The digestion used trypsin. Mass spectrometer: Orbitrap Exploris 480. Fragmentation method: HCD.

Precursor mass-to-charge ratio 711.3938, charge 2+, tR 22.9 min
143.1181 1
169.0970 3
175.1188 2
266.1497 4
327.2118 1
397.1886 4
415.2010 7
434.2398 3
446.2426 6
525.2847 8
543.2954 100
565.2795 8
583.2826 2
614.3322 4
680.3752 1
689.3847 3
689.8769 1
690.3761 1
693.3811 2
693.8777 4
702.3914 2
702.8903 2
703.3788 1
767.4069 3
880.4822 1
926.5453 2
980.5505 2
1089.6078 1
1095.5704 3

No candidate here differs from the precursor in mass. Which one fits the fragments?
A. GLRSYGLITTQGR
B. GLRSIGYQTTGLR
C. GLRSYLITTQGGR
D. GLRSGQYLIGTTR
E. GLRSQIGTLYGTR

Option E.

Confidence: highly likely, 90%
Annotated peaks: 525.2847 b5-NH3; 1095.5704 y10; 767.4069 y7; 702.8903 precursor-NH3++; 702.3914 precursor-H2O++; 175.1188 y1; 926.5453 b9; 327.2118 b3; 880.4822 y8; 1089.6078 b10; 143.1181 a2